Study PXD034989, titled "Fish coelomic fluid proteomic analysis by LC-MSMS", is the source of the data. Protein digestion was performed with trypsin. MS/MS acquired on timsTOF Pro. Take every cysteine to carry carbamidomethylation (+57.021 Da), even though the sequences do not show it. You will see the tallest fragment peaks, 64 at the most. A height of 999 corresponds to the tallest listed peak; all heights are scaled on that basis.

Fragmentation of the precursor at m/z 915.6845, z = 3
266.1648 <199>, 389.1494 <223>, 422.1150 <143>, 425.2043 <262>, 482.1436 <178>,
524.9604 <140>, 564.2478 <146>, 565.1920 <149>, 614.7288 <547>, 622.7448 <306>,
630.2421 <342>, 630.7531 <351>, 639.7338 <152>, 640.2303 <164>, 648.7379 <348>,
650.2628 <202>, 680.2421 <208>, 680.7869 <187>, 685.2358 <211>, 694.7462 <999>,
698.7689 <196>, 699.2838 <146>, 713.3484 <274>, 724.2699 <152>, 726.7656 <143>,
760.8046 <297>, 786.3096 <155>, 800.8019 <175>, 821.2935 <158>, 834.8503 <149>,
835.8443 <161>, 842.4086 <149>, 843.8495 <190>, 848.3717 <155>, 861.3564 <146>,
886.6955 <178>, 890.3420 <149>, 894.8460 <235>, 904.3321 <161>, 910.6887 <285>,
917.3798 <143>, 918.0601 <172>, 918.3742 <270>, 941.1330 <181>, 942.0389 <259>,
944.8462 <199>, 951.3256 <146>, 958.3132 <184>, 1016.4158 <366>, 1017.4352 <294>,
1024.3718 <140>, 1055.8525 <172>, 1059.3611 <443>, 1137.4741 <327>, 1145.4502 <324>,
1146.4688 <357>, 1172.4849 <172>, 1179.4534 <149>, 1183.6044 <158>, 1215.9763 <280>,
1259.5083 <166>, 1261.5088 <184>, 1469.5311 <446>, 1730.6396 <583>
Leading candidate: DSNAVCHCDPACVNEGTCCLDYK [0.90]
Mods: only the fixed ones
Theoretical neutral mass: 2744.0393 Da
Explained intensity: 23%
Backbone bonds with an ion: 7 of 22
Source protein: Venom phosphodiesterase 2-like isoform X1 (LOC113063407, A0A6P6LYJ7)
Measured neutral mass: 2744.032 Da
What each peak is: y3 at 425.2043, y8 at 1016.4158, y9 at 1145.4502, y10 at 1259.5083, y14 2+ at 843.8495, y19 2+ at 1179.4534, b9 at 1059.3611, b14 2+ at 800.8019, b18 2+ at 1024.3718, y13-H2O 2+ at 786.3096, y14-H2O 2+ at 834.8503, b12-H2O 2+ at 685.2358, b13-NH3 at 1469.5311, int. CLD at 389.1494, int. TCC at 422.1150